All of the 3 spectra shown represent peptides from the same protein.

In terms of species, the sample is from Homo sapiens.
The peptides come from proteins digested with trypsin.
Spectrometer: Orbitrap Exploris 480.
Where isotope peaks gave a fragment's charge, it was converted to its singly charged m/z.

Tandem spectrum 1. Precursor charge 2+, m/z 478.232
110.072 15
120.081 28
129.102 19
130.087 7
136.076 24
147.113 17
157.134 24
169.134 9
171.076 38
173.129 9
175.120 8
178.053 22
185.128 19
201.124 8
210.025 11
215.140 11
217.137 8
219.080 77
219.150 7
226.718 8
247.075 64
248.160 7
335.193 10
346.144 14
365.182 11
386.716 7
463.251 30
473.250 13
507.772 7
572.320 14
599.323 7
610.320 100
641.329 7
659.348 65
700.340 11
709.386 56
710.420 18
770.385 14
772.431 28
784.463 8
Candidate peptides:
  DMVFGASTK (near certain, 99%)
Marked peaks: 610.320 = y6 | 219.080 = a2 | 247.075 = b2 | 709.386 = y7 | 463.251 = y5 | 120.081 = imm. F | 129.102 = y1-H2O | 147.113 = y1 | 346.144 = b3 | 335.193 = y3 | 130.087 = y1-NH3 | 248.160 = y2

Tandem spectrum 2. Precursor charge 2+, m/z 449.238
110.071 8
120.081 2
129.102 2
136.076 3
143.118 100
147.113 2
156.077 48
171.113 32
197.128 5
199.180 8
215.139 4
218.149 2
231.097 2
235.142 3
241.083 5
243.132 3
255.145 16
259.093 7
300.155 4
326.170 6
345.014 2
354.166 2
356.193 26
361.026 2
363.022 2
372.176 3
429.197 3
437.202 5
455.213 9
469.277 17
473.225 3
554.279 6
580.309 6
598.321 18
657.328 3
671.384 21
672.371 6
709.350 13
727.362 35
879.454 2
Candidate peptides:
  GLEEITVH (near certain, 99%)
Marked peaks: 143.118 = a2 | 156.077 = y1 | 727.362 = y6 | 171.113 = b2 | 356.193 = y3 | 598.321 = y5 | 469.277 = y4 | 255.145 = y2 | 709.350 = y6-H2O | 110.071 = imm. H | 259.093 = int EE | 580.309 = y5-H2O | 197.128 = int IT-H2O | 241.083 = int EE-H2O | 215.139 = int IT | 300.155 = b3 | 473.225 = int EEIT | 429.197 = b4 | 372.176 = int LEE | 235.142 = y4(2+) | 243.132 = int LE | 354.166 = int LEE-H2O | 231.097 = int EE-CO

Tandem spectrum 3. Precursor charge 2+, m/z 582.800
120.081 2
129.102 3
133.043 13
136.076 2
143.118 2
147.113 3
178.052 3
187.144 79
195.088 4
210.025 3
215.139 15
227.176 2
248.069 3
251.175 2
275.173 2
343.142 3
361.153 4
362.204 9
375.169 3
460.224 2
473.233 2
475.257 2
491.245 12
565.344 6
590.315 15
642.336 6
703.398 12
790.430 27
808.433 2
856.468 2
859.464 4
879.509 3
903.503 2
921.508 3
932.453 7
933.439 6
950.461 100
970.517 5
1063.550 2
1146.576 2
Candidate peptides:
  TIC[Carbamidomethyl]SLVESQK (near certain, 99%)
Marked peaks: 950.461 = y8 | 187.144 = a2 | 790.430 = y7 | 215.139 = b2 | 590.315 = y5 | 133.043 = imm. C(cam) | 703.398 = y6 | 491.245 = y4 | 362.204 = y3 | 932.453 = y8-H2O | 933.439 = y8-NH3 | 361.153 = int IC[Carbamidomethyl]S | 129.102 = y1-H2O | 248.069 = int C[Carbamidomethyl]S | 147.113 = y1 | 343.142 = int IC[Carbamidomethyl]S-H2O | 375.169 = b3 | 473.233 = y4-H2O | 460.224 = int C[Carbamidomethyl]SLV | 275.173 = y2 | 1063.550 = y9

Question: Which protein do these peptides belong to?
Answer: Kinesin-like protein KIF11 (KIF11, P52732).

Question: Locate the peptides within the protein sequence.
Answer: DMVFGASTK (69-77), GLEEITVH (198-205), TICSLVESQK (693-702).

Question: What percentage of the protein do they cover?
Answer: They cover 27 of 1056 residues (3%).